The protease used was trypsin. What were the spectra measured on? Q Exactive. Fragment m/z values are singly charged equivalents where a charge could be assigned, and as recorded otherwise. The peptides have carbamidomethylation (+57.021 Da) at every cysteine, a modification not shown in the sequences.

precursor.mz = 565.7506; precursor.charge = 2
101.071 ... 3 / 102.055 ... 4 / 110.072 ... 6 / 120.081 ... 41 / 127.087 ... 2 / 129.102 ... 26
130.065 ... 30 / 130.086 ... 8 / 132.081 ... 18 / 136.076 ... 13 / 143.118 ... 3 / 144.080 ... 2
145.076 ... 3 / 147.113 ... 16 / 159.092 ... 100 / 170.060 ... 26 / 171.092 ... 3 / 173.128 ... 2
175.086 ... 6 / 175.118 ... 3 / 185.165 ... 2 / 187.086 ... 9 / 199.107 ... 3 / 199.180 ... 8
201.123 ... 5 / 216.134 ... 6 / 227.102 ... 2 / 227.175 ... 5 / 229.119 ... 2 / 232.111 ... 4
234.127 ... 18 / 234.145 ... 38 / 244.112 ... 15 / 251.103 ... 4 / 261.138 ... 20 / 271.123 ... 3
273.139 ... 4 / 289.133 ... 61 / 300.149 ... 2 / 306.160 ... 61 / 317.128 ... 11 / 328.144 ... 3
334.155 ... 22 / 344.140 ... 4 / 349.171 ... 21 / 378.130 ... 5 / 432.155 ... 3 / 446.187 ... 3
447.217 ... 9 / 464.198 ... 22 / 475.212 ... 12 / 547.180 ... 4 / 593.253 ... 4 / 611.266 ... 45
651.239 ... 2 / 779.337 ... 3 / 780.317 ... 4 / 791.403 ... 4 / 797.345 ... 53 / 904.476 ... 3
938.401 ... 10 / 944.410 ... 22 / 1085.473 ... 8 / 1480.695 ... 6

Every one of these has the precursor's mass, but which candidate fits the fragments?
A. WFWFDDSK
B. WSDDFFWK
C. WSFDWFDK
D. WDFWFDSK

A - WFWFDDSK. The b and y ion matches total 8 for A, 3 for B, 2 for C and 4 for D.

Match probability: 99%
Explained peaks: 147.113 is y1, 234.145 is y2, 349.171 is y3, 464.198 is y4, 611.266 is y5, 797.345 is y6, 944.410 is y7, 334.155 is b2, 129.102 is y1-H2O, 130.086 is y1-NH3, 216.134 is y2-H2O, 446.187 is y4-H2O, 593.253 is y5-H2O, 779.337 is y6-H2O, 780.317 is y6-NH3, 306.160 is a2, 378.130 is internal FDD, 120.081 is immonium F, 159.092 is immonium W